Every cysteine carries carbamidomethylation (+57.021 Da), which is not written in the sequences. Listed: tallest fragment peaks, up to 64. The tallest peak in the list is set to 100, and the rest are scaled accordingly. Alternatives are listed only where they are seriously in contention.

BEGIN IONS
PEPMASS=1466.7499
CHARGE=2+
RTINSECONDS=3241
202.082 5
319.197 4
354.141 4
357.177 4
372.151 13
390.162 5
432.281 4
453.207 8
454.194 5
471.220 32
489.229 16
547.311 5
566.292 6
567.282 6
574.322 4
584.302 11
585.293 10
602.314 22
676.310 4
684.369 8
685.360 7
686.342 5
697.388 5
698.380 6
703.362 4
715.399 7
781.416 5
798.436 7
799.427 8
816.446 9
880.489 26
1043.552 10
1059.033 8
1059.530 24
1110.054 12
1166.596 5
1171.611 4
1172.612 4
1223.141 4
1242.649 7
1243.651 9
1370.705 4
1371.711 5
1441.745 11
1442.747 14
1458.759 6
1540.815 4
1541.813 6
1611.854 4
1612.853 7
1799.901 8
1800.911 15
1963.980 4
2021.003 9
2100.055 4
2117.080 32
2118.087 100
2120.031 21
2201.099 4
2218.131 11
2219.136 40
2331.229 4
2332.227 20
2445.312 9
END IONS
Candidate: NSTSVIITPGYGMAVAQAQYPVHDITAK, 99%
Modified residues: none; Chemical formula: C130H206N34O41S; Calculated monoisotopic mass: 2931.4800 Da; Precursor mass error: +1.8 ppm; Intensity explained: 48%; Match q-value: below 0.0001; Neutral mass: 2931.485 Da; Order not shown by the fragments: N1-S2, T3-S4, P9-Y11, G12-M13, P21-V22, T26-K28
Peak identities:
202.082 → b2
319.197 → y3
372.151 → b4-H2O
390.162 → b4
432.281 → y4
471.220 → b5-H2O
489.229 → b5
547.311 → y5
574.322 → a6
584.302 → b6-H2O
585.293 → b6-NH3
602.314 → b6
684.369 → y6
685.360 → y6 13C
697.388 → b7-H2O
698.380 → b7-NH3
715.399 → b7
798.436 → b8-H2O
799.427 → b8-NH3
816.446 → b8
880.489 → y8
1043.552 → y9
1059.033 → y20++
1171.611 → y10
1172.612 → y10 13C
1242.649 → y11
1243.651 → y11 13C
1370.705 → y12
1371.711 → y12 13C
1441.745 → y13
1442.747 → y13 13C
1540.815 → y14
1541.813 → y14 13C
1611.854 → y15
1612.853 → y15 13C
1799.901 → y17
1800.911 → y17 13C

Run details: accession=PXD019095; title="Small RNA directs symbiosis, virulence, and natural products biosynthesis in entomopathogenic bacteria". The sample under study is from Photorhabdus laumondii. Proteins were cut into peptides with trypsin. The instrument was Q Exactive.